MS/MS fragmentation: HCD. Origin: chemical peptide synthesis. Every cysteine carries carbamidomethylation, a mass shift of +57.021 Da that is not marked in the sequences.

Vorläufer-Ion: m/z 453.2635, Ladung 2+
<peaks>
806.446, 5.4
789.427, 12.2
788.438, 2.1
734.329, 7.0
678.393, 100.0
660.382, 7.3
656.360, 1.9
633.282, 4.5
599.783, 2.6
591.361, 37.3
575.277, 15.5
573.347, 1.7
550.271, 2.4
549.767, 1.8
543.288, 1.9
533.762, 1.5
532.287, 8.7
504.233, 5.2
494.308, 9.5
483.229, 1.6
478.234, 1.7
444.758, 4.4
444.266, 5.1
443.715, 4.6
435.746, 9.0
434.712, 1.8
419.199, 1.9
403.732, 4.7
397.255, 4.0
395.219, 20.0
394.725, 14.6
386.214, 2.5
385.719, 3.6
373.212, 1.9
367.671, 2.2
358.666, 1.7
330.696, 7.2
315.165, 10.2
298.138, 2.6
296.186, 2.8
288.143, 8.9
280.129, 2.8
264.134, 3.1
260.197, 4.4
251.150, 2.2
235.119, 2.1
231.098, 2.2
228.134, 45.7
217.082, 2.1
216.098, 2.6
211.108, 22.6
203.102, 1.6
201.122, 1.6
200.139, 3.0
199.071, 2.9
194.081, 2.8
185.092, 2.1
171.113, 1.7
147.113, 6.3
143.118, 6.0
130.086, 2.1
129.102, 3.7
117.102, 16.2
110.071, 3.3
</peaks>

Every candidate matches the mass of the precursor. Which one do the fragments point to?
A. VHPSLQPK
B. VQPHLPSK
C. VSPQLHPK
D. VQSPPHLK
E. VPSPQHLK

Candidate D. Matched b and y fragment ions: 3 for A, 5 for B, 4 for C, 11 for D and 5 for E.

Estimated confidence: secure
Interpreted peaks: 110.071 imm H | 129.102 y(1)-H2O | 130.086 y(1)-NH3 | 147.113 y(1) | 185.092 internal-SP | 200.139 a(2) | 211.108 b(2)-NH3 | 216.098 internal-QS | 228.134 b(2) | 235.119 internal-PH | 251.150 internal-HL | 260.197 y(2) | 296.186 y(5)++ | 298.138 b(3)-NH3 | 315.165 b(3) | 330.696 y(6)-H2O++ | 394.725 y(7)-H2O++ | 395.219 y(7)-NH3++ | 397.255 y(3) | 403.732 y(7)++ | 494.308 y(4) | 591.361 y(5) | 660.382 y(6)-H2O | 678.393 y(6) | 788.438 y(7)-H2O | 789.427 y(7)-NH3 | 806.446 y(7)